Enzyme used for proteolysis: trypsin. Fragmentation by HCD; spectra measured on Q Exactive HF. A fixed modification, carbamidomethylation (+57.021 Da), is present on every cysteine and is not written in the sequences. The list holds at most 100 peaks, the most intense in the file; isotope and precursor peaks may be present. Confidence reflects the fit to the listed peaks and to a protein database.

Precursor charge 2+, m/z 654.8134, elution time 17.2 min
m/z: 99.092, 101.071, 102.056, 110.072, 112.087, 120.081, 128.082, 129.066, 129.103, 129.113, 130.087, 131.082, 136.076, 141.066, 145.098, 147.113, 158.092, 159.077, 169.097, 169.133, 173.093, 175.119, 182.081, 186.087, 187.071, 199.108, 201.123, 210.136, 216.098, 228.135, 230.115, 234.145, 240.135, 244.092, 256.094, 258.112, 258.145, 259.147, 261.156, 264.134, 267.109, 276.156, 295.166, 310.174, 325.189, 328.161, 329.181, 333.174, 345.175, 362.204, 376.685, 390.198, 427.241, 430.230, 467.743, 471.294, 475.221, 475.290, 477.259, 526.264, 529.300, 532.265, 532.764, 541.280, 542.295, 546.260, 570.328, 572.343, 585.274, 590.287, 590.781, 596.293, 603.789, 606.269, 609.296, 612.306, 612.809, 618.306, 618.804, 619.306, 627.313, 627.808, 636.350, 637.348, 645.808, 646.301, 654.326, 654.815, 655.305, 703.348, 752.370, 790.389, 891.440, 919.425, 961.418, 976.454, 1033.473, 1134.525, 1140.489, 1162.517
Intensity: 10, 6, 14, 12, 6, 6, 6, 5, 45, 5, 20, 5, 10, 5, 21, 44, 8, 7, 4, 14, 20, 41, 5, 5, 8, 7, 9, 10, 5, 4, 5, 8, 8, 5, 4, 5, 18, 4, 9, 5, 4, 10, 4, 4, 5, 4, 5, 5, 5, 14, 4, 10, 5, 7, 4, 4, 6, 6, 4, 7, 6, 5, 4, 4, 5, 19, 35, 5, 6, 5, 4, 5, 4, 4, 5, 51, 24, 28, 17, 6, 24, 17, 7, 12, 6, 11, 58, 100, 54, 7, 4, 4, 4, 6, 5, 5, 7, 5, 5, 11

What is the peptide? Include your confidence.
* RAAQFESEGGEK (confident, 99%)

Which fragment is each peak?
147.113: y1+
276.156: y2+
333.174: y3+
390.198: y4+
606.269: y6+
427.241: b4+
703.348: b6+
790.389: b7+
919.425: b8+
976.454: b9+
1033.473: b10+
1162.517: b11+
129.103: y1-H2O+
130.087: y1-NH3+
258.145: y2-H2O+
1134.525: y11-H2O+
210.136: b2-H2O+
129.113: a1+
645.808: p-H2O++
646.301: p-NH3++
654.815: p++
244.092: EGG internal
101.071: Q immonium
102.056: E immonium
112.087: R-NH3 immonium
120.081: F immonium
259.147: y2-H2O+ isotope